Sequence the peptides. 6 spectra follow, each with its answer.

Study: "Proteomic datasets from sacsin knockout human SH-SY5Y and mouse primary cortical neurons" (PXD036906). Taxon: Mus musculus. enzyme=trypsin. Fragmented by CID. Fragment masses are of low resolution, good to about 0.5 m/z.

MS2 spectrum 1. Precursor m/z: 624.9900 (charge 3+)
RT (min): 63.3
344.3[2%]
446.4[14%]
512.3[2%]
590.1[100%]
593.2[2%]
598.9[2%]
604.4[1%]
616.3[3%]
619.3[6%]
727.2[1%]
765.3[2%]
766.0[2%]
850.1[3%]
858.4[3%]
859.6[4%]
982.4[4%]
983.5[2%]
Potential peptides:
1) [+229.1629]-NPAIQNDFSYYRR 0.90
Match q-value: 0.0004
Fragment annotation:
344.3[2%] unassigned
446.4[14%] y6++
512.3[2%] b3
590.1[100%] unassigned
593.2[2%] unassigned
598.9[2%] unassigned
604.4[1%] unassigned
616.3[3%] unassigned
619.3[6%] prec-H2O+++
727.2[1%] unassigned
765.3[2%] unassigned
766.0[2%] unassigned
850.1[3%] b12++
858.4[3%] unassigned
859.6[4%] unassigned
982.4[4%] b7
983.5[2%] b7 isotope

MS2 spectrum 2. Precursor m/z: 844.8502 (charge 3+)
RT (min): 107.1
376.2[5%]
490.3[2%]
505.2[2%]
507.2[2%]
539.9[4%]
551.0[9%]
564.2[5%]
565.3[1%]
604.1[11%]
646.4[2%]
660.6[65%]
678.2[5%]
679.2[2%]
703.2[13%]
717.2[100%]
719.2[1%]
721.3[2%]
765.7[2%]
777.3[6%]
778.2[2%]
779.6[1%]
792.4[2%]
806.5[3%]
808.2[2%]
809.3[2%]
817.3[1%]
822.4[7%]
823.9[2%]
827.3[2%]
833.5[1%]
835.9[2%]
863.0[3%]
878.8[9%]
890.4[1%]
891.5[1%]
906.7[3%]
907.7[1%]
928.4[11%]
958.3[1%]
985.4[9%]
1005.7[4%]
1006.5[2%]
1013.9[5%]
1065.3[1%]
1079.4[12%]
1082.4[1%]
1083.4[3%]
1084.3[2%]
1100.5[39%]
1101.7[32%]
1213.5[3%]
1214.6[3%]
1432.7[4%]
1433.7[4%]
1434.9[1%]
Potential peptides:
1) [+229.1629]-EVLASHLVQLIPILVNGMK[+229.1629] 0.99
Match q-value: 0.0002
Fragment annotation:
376.2[5%] y1
490.3[2%] unassigned
505.2[2%] unassigned
507.2[2%] unassigned
539.9[4%] b8++
551.0[9%] y8++
564.2[5%] y3
565.3[1%] y3 isotope
604.1[11%] b9++
646.4[2%] unassigned
660.6[65%] b10++
678.2[5%] y4
679.2[2%] y4 isotope
703.2[13%] unassigned
717.2[100%] b11++
719.2[1%] unassigned
721.3[2%] unassigned
765.7[2%] unassigned
777.3[6%] unassigned
778.2[2%] unassigned
779.6[1%] unassigned
792.4[2%] unassigned
806.5[3%] unassigned
808.2[2%] unassigned
809.3[2%] unassigned
817.3[1%] unassigned
822.4[7%] b13++
823.9[2%] unassigned
827.3[2%] unassigned
833.5[1%] unassigned
835.9[2%] unassigned
863.0[3%] unassigned
878.8[9%] b14++
890.4[1%] unassigned
891.5[1%] unassigned
906.7[3%] unassigned
907.7[1%] unassigned
928.4[11%] b15++
958.3[1%] unassigned
985.4[9%] b16++ or y7-H2O
1005.7[4%] unassigned
1006.5[2%] unassigned
1013.9[5%] b17++
1065.3[1%] unassigned
1079.4[12%] b18++
1082.4[1%] unassigned
1083.4[3%] y8-NH3
1084.3[2%] y8-NH3 isotope
1100.5[39%] y8
1101.7[32%] unassigned
1213.5[3%] y9
1214.6[3%] unassigned
1432.7[4%] b11
1433.7[4%] b11 isotope
1434.9[1%] unassigned

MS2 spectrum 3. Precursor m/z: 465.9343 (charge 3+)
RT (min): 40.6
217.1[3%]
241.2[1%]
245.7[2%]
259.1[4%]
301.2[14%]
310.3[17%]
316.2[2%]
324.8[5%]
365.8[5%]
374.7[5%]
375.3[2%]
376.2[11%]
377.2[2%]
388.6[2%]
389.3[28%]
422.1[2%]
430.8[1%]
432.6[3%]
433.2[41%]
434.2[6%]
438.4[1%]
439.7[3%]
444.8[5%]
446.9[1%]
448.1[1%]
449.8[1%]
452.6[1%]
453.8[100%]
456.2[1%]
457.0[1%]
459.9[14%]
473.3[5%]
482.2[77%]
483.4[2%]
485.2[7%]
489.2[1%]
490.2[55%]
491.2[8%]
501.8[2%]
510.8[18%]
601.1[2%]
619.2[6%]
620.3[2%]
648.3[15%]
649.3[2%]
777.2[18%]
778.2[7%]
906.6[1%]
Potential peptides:
1) [+229.1629]-IAAYEEGGK[+229.1629] 0.99
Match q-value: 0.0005
Fragment annotation:
217.1[3%] y2++
241.2[1%] unassigned
245.7[2%] y3++
259.1[4%] unassigned
301.2[14%] y4-H2O++
310.3[17%] y4++
316.2[2%] unassigned
324.8[5%] b4++
365.8[5%] y5-H2O++
374.7[5%] y5++
375.3[2%] unassigned
376.2[11%] y1
377.2[2%] y1 isotope
388.6[2%] unassigned
389.3[28%] b5++
422.1[2%] unassigned
430.8[1%] unassigned
432.6[3%] unassigned
433.2[41%] y2
434.2[6%] y2 isotope
438.4[1%] unassigned
439.7[3%] unassigned
444.8[5%] b6-H2O++
446.9[1%] unassigned
448.1[1%] unassigned
449.8[1%] unassigned
452.6[1%] unassigned
453.8[100%] b6++
456.2[1%] unassigned
457.0[1%] unassigned
459.9[14%] prec-H2O+++
473.3[5%] unassigned
482.2[77%] b7++
483.4[2%] unassigned
485.2[7%] b3
489.2[1%] unassigned
490.2[55%] y3
491.2[8%] y3 isotope
501.8[2%] b8-H2O++
510.8[18%] b8++
601.1[2%] unassigned
619.2[6%] y4
620.3[2%] y4 isotope
648.3[15%] b4
649.3[2%] b4 isotope
777.2[18%] b5
778.2[7%] b5 isotope
906.6[1%] unassigned

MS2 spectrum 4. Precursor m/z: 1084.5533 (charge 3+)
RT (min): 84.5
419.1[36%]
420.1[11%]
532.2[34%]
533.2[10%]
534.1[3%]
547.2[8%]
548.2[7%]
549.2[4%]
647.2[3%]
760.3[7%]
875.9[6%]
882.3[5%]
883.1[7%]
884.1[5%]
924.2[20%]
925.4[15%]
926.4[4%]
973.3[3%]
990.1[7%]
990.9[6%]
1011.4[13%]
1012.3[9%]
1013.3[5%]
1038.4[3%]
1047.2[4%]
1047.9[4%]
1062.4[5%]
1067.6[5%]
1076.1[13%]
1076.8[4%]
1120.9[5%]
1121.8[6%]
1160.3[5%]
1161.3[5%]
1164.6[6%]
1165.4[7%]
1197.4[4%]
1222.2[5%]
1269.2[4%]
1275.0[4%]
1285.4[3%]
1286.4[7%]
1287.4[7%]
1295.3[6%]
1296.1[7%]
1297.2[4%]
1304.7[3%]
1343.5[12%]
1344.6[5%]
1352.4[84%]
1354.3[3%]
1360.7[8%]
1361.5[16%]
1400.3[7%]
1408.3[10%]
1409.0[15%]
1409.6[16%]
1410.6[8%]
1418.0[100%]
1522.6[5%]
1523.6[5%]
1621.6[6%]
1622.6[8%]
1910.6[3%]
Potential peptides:
1) [+229.1629]-PGPTQTLSPNGENNNDIIQDNGTIIPFR 0.90
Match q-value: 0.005
Fragment annotation:
419.1[36%] y3
420.1[11%] y3 isotope
532.2[34%] y4
533.2[10%] y4 isotope
534.1[3%] unassigned
547.2[8%] unassigned
548.2[7%] unassigned
549.2[4%] unassigned
647.2[3%] unassigned
760.3[7%] unassigned
875.9[6%] b15++
882.3[5%] unassigned
883.1[7%] unassigned
884.1[5%] unassigned
924.2[20%] b7 or b16-H2O++
925.4[15%] unassigned
926.4[4%] unassigned
973.3[3%] unassigned
990.1[7%] unassigned
990.9[6%] unassigned
1011.4[13%] b8
1012.3[9%] b8 isotope
1013.3[5%] unassigned
1038.4[3%] unassigned
1047.2[4%] unassigned
1047.9[4%] unassigned
1062.4[5%] unassigned
1067.6[5%] unassigned
1076.1[13%] unassigned
1076.8[4%] unassigned
1120.9[5%] y20++
1121.8[6%] unassigned
1160.3[5%] y10
1161.3[5%] y10 isotope
1164.6[6%] y21++
1165.4[7%] unassigned
1197.4[4%] unassigned
1222.2[5%] unassigned
1269.2[4%] unassigned
1275.0[4%] unassigned
1285.4[3%] unassigned
1286.4[7%] unassigned
1287.4[7%] unassigned
1295.3[6%] unassigned
1296.1[7%] unassigned
1297.2[4%] unassigned
1304.7[3%] unassigned
1343.5[12%] unassigned
1344.6[5%] unassigned
1352.4[84%] unassigned
1354.3[3%] unassigned
1360.7[8%] b24++
1361.5[16%] unassigned
1400.3[7%] unassigned
1408.3[10%] b25-H2O++ or b12
1409.0[15%] unassigned
1409.6[16%] unassigned
1410.6[8%] unassigned
1418.0[100%] unassigned
1522.6[5%] b13
1523.6[5%] b13 isotope
1621.6[6%] unassigned
1622.6[8%] unassigned
1910.6[3%] unassigned

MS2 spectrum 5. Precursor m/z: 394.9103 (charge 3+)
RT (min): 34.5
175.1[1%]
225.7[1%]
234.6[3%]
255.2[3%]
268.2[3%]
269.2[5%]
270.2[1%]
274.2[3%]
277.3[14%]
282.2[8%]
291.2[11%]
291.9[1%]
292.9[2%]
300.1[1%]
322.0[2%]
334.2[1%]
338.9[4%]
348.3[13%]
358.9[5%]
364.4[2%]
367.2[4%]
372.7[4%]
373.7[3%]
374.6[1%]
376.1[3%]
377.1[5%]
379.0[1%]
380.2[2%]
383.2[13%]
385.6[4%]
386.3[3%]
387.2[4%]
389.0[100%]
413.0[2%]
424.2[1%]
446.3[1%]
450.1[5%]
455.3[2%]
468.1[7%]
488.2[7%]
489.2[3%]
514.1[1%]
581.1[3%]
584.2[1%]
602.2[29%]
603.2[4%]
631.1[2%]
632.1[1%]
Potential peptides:
1) [+229.1629]-HTLNTLVR 0.99
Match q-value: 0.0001
Fragment annotation:
175.1[1%] unassigned
225.7[1%] unassigned
234.6[3%] unassigned
255.2[3%] unassigned
268.2[3%] unassigned
269.2[5%] unassigned
270.2[1%] unassigned
274.2[3%] y2
277.3[14%] unassigned
282.2[8%] unassigned
291.2[11%] b3++
291.9[1%] unassigned
292.9[2%] unassigned
300.1[1%] unassigned
322.0[2%] unassigned
334.2[1%] unassigned
338.9[4%] unassigned
348.3[13%] b4++
358.9[5%] unassigned
364.4[2%] unassigned
367.2[4%] b1
372.7[4%] unassigned
373.7[3%] unassigned
374.6[1%] unassigned
376.1[3%] unassigned
377.1[5%] unassigned
379.0[1%] unassigned
380.2[2%] unassigned
383.2[13%] unassigned
385.6[4%] unassigned
386.3[3%] unassigned
387.2[4%] y3
389.0[100%] prec-H2O+++
413.0[2%] unassigned
424.2[1%] unassigned
446.3[1%] unassigned
450.1[5%] b2-H2O
455.3[2%] unassigned
468.1[7%] b2
488.2[7%] y4
489.2[3%] y4 isotope
514.1[1%] unassigned
581.1[3%] unassigned
584.2[1%] unassigned
602.2[29%] y5
603.2[4%] y5 isotope
631.1[2%] unassigned
632.1[1%] unassigned

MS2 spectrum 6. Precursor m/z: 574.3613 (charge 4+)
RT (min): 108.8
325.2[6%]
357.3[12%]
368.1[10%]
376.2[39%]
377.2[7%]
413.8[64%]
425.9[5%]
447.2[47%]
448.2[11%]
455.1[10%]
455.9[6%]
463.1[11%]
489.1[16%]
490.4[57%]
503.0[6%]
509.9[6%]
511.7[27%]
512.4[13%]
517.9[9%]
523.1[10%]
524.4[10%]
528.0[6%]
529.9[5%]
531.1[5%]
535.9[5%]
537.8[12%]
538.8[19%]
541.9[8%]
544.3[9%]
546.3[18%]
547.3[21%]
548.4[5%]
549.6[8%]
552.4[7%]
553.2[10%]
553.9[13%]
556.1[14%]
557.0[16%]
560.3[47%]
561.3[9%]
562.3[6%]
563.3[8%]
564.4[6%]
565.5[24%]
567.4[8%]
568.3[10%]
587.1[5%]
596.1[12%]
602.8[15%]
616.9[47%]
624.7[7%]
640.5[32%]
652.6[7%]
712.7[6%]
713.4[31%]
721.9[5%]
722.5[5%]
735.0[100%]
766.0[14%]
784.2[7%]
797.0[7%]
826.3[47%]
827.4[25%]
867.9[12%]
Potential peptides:
1) [+229.1629]-EQLIIPQVPLFNILAK[+229.1629] 0.90
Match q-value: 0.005
Fragment annotation:
325.2[6%] unassigned
357.3[12%] unassigned
368.1[10%] unassigned
376.2[39%] y1
377.2[7%] y1 isotope
413.8[64%] b5++
425.9[5%] unassigned
447.2[47%] y2
448.2[11%] y2 isotope
455.1[10%] unassigned
455.9[6%] unassigned
463.1[11%] unassigned
489.1[16%] unassigned
490.4[57%] unassigned
503.0[6%] unassigned
509.9[6%] unassigned
511.7[27%] unassigned
512.4[13%] unassigned
517.9[9%] unassigned
523.1[10%] unassigned
524.4[10%] y7++
528.0[6%] unassigned
529.9[5%] unassigned
531.1[5%] unassigned
535.9[5%] unassigned
537.8[12%] unassigned
538.8[19%] unassigned
541.9[8%] unassigned
544.3[9%] unassigned
546.3[18%] unassigned
547.3[21%] unassigned
548.4[5%] unassigned
549.6[8%] unassigned
552.4[7%] unassigned
553.2[10%] unassigned
553.9[13%] unassigned
556.1[14%] unassigned
557.0[16%] unassigned
560.3[47%] y3
561.3[9%] y3 isotope
562.3[6%] unassigned
563.3[8%] unassigned
564.4[6%] unassigned
565.5[24%] unassigned
567.4[8%] unassigned
568.3[10%] unassigned
587.1[5%] unassigned
596.1[12%] unassigned
602.8[15%] unassigned
616.9[47%] unassigned
624.7[7%] unassigned
640.5[32%] unassigned
652.6[7%] unassigned
712.7[6%] unassigned
713.4[31%] b4
721.9[5%] unassigned
722.5[5%] unassigned
735.0[100%] y11++
766.0[14%] unassigned
784.2[7%] unassigned
797.0[7%] unassigned
826.3[47%] unassigned
827.4[25%] unassigned
867.9[12%] b13++